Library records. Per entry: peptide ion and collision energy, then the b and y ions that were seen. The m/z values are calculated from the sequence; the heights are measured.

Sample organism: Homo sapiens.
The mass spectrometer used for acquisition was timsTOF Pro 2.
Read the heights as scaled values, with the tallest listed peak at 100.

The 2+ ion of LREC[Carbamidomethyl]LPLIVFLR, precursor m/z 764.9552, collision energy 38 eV
#1 288.203=77 <y2>
#2 399.235=56 <b3>
#3 435.271=86 <y3>
#4 534.340=72 <y4>
#5 672.350=56 <b5>
#6 769.403=91 <b6>
#7 857.561=88 <y7>
#8 882.487=23 <b7>
#9 970.645=100 <y8>
#10 1094.639=23 <b9>
#11 1130.675=23 <y9>
#12 1241.708=23 <b10>
#13 1259.718=28 <y10>
#14 1354.792=95 <b11>

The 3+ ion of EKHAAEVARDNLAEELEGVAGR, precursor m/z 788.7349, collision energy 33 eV
#1 303.178=71 <y3>
#2 395.204=14 <b3>
#3 459.267=74 <y5>
#4 466.241=14 <b4>
#5 480.243=100 <y9++>
#6 537.278=53 <b5>
#7 554.281=72 <b10++>
#8 588.310=58 <y6>
#9 666.321=28 <b6>
#10 701.394=32 <y7>
#11 703.363=96 <b13++>
#12 764.889=37 <y14++>
#13 767.884=14 <b14++>
#14 800.408=59 <y15++>
#15 849.942=50 <y16++>
#16 888.947=34 <b16++>
#17 914.463=82 <y17++>
#18 949.982=79 <y18++>
#19 953.469=89 <b17++>
#20 959.479=37 <y9>
#21 985.500=26 <y19++>
#22 1030.516=13 <y10>
#23 1031.514=32 <b19++>
#24 1054.030=61 <y20++>
#25 1257.643=13 <y12>

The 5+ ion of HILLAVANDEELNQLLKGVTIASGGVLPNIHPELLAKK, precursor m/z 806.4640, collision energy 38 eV
#1 251.150=18 <b2>
#2 275.208=22 <y2>
#3 359.734=23 <b7++>
#4 364.234=13 <b3>
#5 416.756=34 <b8++>
#6 474.269=39 <b9++>
#7 477.318=36 <b4>
#8 538.790=7 <b10++>
#9 548.355=31 <b5>
#10 572.413=15 <y5>
#11 603.312=6 <b11++>
#12 630.377=74 <y11++>
#13 647.424=100 <b6>
#14 659.854=38 <b12++>
#15 686.919=57 <y12++>
#16 718.461=30 <b7>
#17 736.453=43 <y13++>
#18 764.964=14 <y14++>
#19 780.904=41 <b14++>
#20 793.475=17 <y15++>
#21 798.508=28 <y7>
#22 832.504=32 <b8>
#23 836.991=40 <y16++>
#24 837.446=23 <b15++>
#25 872.509=16 <y17++>
#26 893.989=18 <b16++>
#27 929.051=15 <y18++>
#28 935.567=6 <y8>
#29 947.531=13 <b9>
#30 979.575=13 <y19++>
#31 986.547=8 <b18++>
#32 1036.081=15 <b19++>
#33 1048.651=7 <y9>
#34 1076.573=16 <b10>
#35 1086.605=22 <b20++>
#36 1143.147=9 <b21++>
#37 1162.694=6 <y10>
#38 1178.210=13 <y23++>
#39 1205.616=7 <b11>
#40 1259.747=25 <y11>
#41 1318.700=24 <b12>
#42 1372.831=28 <y12>
#43 1432.743=22 <b13>

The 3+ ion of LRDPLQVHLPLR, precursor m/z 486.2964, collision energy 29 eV
#1 298.182=22 <b5++>
#2 362.211=50 <b6++>
#3 385.219=38 <b3>
#4 385.256=79 <y3>
#5 482.272=40 <b4>
#6 498.340=100 <y4>
#7 536.817=40 <b9++>
#8 536.835=50 <y9++>
#9 595.356=52 <b5>
#10 635.399=70 <y5>
#11 723.415=65 <b6>
#12 734.467=52 <y6>
#13 822.483=19 <b7>
#14 862.526=11 <y7>
#15 959.542=23 <b8>
#16 975.610=9 <y8>

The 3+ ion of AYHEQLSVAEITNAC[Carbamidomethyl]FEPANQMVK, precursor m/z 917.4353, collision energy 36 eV
#1 246.181=13 <y2>
#2 372.167=19 <b3>
#3 377.222=20 <y3>
#4 394.210=25 <y7++>
#5 458.731=13 <y8++>
#6 464.730=13 <b8++>
#7 500.248=11 <b9++>
#8 501.209=2 <b4>
#9 505.280=10 <y4>
#10 532.266=8 <y9++>
#11 564.770=54 <b10++>
#12 612.281=36 <y10++>
#13 619.323=21 <y5>
#14 621.312=33 <b11++>
#15 629.268=11 <b5>
#16 647.800=8 <y11++>
#17 671.836=28 <b12++>
#18 690.360=15 <y6>
#19 704.821=6 <y12++>
#20 728.857=17 <b13++>
#21 742.352=18 <b6>
#22 755.345=6 <y13++>
#23 764.376=48 <b14++>
#24 787.413=100 <y7>
#25 811.887=14 <y14++>
#26 829.384=7 <b7>
#27 844.391=15 <b15++>
#28 911.927=12 <y16++>
#29 916.456=65 <y8>
#30 917.925=15 <b16++>
#31 928.452=22 <b8>
#32 982.446=17 <b17++>
#33 999.489=35 <b9>
#34 1030.973=3 <b18++>
#35 1061.519=12 <y19++>
#36 1063.524=47 <y9>
#37 1066.491=24 <b19++>
#38 1128.532=18 <b10>
#39 1187.542=15 <b21++>
#40 1223.555=25 <y10>
#41 1241.616=25 <b11>
#42 1253.062=8 <b22++>
#43 1258.599=6 <y22++>
#44 1294.592=17 <y11>
#45 1302.597=15 <b23++>
#46 1342.664=13 <b12>
#47 1408.635=9 <y12>
#48 1456.707=2 <b13>
#49 1509.682=2 <y13>
#50 1527.744=21 <b14>
#51 1622.766=3 <y14>

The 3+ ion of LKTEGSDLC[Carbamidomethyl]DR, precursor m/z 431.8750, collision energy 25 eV
#1 242.186=18 <b2>
#2 290.146=5 <y2>
#3 450.177=100 <y3>
#4 563.261=42 <y4>
#5 616.330=16 <b6>
#6 678.288=13 <y5>
#7 731.357=17 <b7>
#8 951.384=13 <y8>
#9 1052.431=5 <y9>

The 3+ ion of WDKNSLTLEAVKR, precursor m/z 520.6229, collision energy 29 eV
#1 237.163=72 <y4++>
#2 301.685=93 <y5++>
#3 358.227=82 <y6++>
#4 402.282=59 <y3>
#5 465.293=100 <y8++>
#6 473.319=93 <y4>
#7 479.753=52 <b8++>
#8 602.362=71 <y5>
#9 629.878=11 <y11++>
#10 631.283=43 <b5>
#11 687.391=55 <y12++>
#12 715.446=25 <y6>
#13 816.494=63 <y7>
#14 845.415=46 <b7>
#15 929.578=11 <y8>

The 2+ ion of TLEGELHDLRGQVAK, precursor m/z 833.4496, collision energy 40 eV
#1 344.182=24 <b3>
#2 401.203=44 <b4>
#3 530.246=100 <b5>
#4 771.484=38 <y7>
#5 886.510=40 <y8>
#6 1023.569=98 <y9>
#7 1136.653=44 <y10>

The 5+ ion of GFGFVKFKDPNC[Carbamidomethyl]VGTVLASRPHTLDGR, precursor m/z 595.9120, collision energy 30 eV
#1 205.097=100 <b2>
#2 347.167=9 <y3>
#3 409.187=21 <b4>
#4 460.251=10 <y4>
#5 555.294=85 <y10++>
#6 561.299=29 <y5>
#7 562.300=10 <b10++>
#8 611.836=54 <y11++>
#9 661.370=50 <y12++>
#10 698.358=21 <y6>
#11 711.894=43 <y13++>
#12 740.405=9 <y14++>
#13 795.411=32 <y7>
#14 877.440=72 <b16++>

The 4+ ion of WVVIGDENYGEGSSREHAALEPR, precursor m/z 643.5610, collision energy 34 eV
#1 272.172=75 <y2>
#2 286.155=53 <b2>
#3 655.334=66 <y12++>
#4 748.366=74 <y14++>
#5 793.432=100 <y7>
#6 886.919=47 <y16++>
#7 922.474=21 <y8>
#8 958.432=68 <b17++>
#9 1037.465=21 <y19++>

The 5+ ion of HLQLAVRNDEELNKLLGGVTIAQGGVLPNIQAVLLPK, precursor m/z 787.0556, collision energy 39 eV
#1 244.166=51 <y2>
#2 251.150=45 <b2>
#3 285.205=25 <y5++>
#4 357.250=27 <y3>
#5 379.209=11 <b3>
#6 409.753=11 <b7++>
#7 441.295=32 <y8++>
#8 466.775=27 <b8++>
#9 470.334=26 <y4>
#10 492.293=15 <b4>
#11 498.316=43 <y9++>
#12 524.288=34 <b9++>
#13 546.842=60 <y10++>
#14 563.330=23 <b5>
#15 569.402=34 <y5>
#16 588.810=14 <b10++>
#17 603.384=75 <y11++>
#18 640.439=72 <y6>
#19 653.331=70 <b11++>
#20 662.398=33 <b6>
#21 709.873=31 <b12++>
#22 766.894=11 <b13++>
#23 768.498=57 <y7>
#24 830.942=26 <b14++>
#25 881.582=45 <y8>
#26 887.484=89 <b15++>
#27 932.542=81 <b8>
#28 972.537=60 <b17++>
#29 995.625=25 <y9>
#30 1050.582=70 <b19++>
#31 1092.678=100 <y10>
#32 1101.105=61 <b20++>
#33 1157.647=45 <b21++>
#34 1176.612=11 <b10>
#35 1193.166=95 <b22++>
#36 1205.762=24 <y11>
#37 1304.830=23 <y12>
#38 1314.217=32 <b25++>
#39 1378.326=23 <y27++>
#40 1418.739=32 <b12>
#41 1418.873=12 <y14>
#42 1525.841=25 <b29++>
#43 1681.931=24 <b32++>

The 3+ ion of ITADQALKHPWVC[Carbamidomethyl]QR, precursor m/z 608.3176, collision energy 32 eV
#1 423.208=100 <y6++>
#2 562.277=29 <y4>
#3 612.327=63 <y9++>
#4 711.875=51 <y11++>
#5 713.383=63 <b7>
#6 804.907=57 <y13++>
#7 845.409=62 <y6>
#8 855.431=76 <y14++>
#9 982.468=61 <y7>
#10 1110.562=14 <y8>